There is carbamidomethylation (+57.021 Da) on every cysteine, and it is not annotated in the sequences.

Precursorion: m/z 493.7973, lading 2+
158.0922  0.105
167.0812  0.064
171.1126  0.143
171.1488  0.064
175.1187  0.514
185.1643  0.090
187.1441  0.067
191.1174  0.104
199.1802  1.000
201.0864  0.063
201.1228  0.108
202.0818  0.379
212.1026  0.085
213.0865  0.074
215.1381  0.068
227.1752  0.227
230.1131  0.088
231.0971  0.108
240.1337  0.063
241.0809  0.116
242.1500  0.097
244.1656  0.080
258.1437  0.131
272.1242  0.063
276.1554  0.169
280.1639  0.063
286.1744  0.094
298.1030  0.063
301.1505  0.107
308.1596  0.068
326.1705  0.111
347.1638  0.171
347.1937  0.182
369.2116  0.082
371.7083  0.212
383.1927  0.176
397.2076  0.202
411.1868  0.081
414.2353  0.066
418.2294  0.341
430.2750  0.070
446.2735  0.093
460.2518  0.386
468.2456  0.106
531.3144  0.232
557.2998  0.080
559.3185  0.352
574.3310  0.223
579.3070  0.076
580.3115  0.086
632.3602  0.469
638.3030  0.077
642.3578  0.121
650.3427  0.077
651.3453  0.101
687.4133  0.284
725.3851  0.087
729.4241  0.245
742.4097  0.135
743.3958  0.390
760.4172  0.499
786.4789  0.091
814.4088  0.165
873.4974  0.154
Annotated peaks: 276.1554 -> y2 +EK, 347.1937 -> y3 +A, 418.2294 -> y4 +A, 531.3144 -> y5 +L, 632.3602 -> y6 +T, 760.4172 -> y7 +Q, 873.4974 -> y8 +L, 227.1752 -> b2 +LL, 258.1437 -> y2-H2O, 742.4097 -> y7-H2O, 743.3958 -> y7-NH3, 371.7083 -> y7-H2O²⁺, 199.1802 -> a2, 272.1242 -> AAE internal, 286.1744 -> TLA internal, 414.2353 -> QTLA internal
Putative peptide: LLQTLAAEK, 0.99
Modified residues: none; Elemental formula: C44H79N11O14; Calculated monoisotopic mass: 985.5808 Da; Precursor error: -0.8 ppm; Share of listed intensity explained: 41%; Bonds covered: 7 of 8; From protein: Na(+)-translocating NADH-quinone reductase subunit F (nqrF, Q5LLL7); Protein positions: 53-61; Protein's organism: Ruegeria pomeroyi; Neutral mass: 985.580 Da; Order taken from the database: E8-K9

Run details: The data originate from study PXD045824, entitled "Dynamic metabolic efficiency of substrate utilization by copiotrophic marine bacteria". The study covers Alteromonas macleodii and Ruegeria pomeroyi DSS-3. Digestion protease: trypsin. Instrument for these spectra: Orbitrap Fusion.